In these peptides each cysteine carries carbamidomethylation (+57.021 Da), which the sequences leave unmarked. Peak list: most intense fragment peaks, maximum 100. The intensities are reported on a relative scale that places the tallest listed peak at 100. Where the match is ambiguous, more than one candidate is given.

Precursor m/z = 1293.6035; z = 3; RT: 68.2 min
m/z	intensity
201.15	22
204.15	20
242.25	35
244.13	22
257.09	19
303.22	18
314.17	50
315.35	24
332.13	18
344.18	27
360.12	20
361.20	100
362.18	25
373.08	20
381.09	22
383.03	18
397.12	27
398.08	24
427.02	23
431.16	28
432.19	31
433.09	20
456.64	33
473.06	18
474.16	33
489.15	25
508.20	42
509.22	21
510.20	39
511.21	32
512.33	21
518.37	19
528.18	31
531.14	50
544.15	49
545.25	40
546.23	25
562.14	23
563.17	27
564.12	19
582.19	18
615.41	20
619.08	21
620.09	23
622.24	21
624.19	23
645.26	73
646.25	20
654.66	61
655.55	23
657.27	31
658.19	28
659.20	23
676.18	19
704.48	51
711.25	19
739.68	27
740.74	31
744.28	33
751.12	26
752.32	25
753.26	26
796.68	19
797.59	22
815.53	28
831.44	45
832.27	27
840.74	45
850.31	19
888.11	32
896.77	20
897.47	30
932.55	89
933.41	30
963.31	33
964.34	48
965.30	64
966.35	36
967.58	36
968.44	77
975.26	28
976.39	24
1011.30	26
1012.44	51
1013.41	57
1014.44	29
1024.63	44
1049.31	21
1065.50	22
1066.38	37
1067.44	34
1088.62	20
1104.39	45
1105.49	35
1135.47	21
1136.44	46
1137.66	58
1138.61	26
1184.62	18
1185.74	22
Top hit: LSAHCHDDLGMAVANSLAAIENGADQIECAVNGIGER
Match confidence: secure
Modifications: only the fixed ones | Cleavages seen: 15 of 36 | Source protein: 2-isopropylmalate synthase (leuA, P94565) | Residues: 198-234 | Protein's organism: Bacillus subtilis | Residues whose order the peaks leave open: L1-S2, A3-L9, G10-A12, A14-A18, E21-I27, G35-R37
Ion assignments: 361.20 [y3+]; 474.16 [y4+]; 531.14 [y5+]; 645.26 [y6+]; 744.28 [y7+]; 815.53 [y8+]; 975.26 [y9+]; 1104.39 [y10+]; 201.15 [b2+]; 1049.31 [b9+]; 654.66 [b12++]; 704.48 [b13++]; 932.55 [b18++]; 968.44 [b19++]; 1024.63 [b20++]; 244.13 [a3+]; 362.18 [y3+ 13C]; 646.25 [y6+ 13C]; 1105.49 [y10+ 13C]

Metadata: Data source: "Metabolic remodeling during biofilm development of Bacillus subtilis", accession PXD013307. The sample originates from Bacillus subtilis subsp. subtilis NCIB 3610 = ATCC 6051 = DSM 10. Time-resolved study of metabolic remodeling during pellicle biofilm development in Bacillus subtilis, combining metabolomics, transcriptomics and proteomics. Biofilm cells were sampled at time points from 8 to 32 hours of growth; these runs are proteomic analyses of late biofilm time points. Conditions of this sample: strain: NCIB 3610; material: pellicle biofilm cells; time: 28 h. Enzyme: trypsin. Fragmentation mode: HCD. Fragment masses are of low resolution, good to about 0.5 m/z.